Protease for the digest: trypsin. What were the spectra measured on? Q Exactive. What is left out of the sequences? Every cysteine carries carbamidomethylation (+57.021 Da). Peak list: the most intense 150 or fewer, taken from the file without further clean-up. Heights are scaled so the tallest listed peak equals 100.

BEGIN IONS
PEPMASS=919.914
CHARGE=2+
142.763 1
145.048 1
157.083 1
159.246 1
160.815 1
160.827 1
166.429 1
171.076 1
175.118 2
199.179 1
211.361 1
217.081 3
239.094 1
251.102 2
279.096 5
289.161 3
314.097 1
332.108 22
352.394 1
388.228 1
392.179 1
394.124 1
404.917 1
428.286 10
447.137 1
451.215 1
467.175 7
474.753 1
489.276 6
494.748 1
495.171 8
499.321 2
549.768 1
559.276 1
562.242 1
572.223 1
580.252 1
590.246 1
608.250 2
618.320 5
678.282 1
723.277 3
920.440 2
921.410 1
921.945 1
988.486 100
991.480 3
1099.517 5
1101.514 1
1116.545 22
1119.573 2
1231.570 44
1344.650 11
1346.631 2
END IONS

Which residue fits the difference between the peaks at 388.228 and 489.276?
With a residue mass of 101.048, threonine (T) matches the gap of 101.048.

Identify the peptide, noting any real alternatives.
TDDYLDQPCLETVNR
Chance of being right: 99%
Other candidates: none found

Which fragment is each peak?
[(175.118, "y1"), (217.081, "b2"), (251.102, "int. DY-CO"), (279.096, "int. DY"), (289.161, "y2"), (314.097, "b3-H2O"), (332.108, "b3"), (388.228, "y3"), (392.179, "int. DYL"), (394.124, "int. DDY"), (467.175, "a4"), (489.276, "y4"), (494.748, "y8 2+"), (495.171, "b4"), (549.768, "y9-H2O 2+"), (590.246, "b5-H2O"), (608.250, "b5"), (618.320, "y5"), (723.277, "b6"), (988.486, "y8"), (1099.517, "y9-NH3"), (1116.545, "y9"), (1231.570, "y10"), (1344.650, "y11")]